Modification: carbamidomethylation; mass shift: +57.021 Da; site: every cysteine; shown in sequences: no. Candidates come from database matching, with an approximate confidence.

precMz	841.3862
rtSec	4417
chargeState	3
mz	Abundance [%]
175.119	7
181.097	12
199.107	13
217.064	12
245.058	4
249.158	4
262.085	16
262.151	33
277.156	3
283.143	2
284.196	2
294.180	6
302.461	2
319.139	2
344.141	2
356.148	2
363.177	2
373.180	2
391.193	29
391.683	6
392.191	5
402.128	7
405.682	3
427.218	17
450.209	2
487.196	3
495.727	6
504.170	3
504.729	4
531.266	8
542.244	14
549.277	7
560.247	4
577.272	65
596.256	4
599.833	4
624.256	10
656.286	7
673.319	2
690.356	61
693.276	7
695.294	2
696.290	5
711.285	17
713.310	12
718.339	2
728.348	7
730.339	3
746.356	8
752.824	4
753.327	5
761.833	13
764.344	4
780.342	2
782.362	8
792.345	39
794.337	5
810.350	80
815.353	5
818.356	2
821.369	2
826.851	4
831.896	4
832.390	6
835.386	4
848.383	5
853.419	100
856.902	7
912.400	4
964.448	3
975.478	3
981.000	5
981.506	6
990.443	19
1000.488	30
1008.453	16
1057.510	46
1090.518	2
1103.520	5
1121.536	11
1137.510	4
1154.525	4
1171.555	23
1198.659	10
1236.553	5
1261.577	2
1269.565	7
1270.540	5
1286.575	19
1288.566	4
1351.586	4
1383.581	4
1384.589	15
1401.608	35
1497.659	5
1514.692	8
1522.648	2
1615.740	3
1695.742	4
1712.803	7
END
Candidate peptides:
  M(+15.99)NPQHSVPTIDDNGFYLWESR, very strong, 99%
Chemical formula: C111H160N30O36S; Matched intensity: 86%; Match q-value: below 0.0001; Order not fixed by the main ion series: M1-N2, P3-Q4
Explained peaks:
y6 853.42
b7 810.35
y4 577.27
y5 690.36
y8 1057.51
b7-18 792.35
y11 1401.61
y2 262.15
y7 1000.49
y3 391.19
y9 1171.56
y10 1286.58
b9-18 990.44
y6(2+) 427.22
b6 711.29
b2 262.09
b9 1008.45
y11-17 1384.59
int. PTIDD 542.24
b14(2+) 761.83
int. PT 199.11
int. PT-18 181.10
b10 1121.54
b5 624.26
a7 782.36
y12 1514.69
b7-64 746.36
int. PQHSV 549.28
y10-17 1269.57
y1 175.12
int. PTIDDN 656.29
y14(2+) 856.90
int. DDNG 402.13
y14 1712.80
b6-18 693.28
b9-18(2+) 495.73
y14-17(2+) 848.38
b14-17(2+) 753.33
y12-17 1497.66
b11 1236.55
b10-18 1103.52
b2-17 245.06
y11-18 1383.58
y4-17 560.25
a5 596.26
y9-17 1154.53
int. YL-28 249.16
y14-17 1695.74
b12 1351.59
b15-17(2+) 826.85
parent-18(3+) 835.39
b14-18(2+) 752.82
b9(2+) 504.73
b4 487.20
y13 1615.74
b7(2+) 405.68
int. YL 277.16
b17-18(2+) 964.45
int. PQH 363.18
b14 1522.65
int. PQHS 450.21
int. NGF 319.14
b6(2+) 356.15
parent(2+) 1261.58
y3-18 373.18

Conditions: Organism of origin: Nasonia vitripennis. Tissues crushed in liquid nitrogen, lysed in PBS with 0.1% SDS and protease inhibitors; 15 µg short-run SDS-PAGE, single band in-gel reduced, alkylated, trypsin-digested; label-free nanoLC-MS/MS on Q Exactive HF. enzyme=trypsin. Note that the instrument was Q Exactive HF.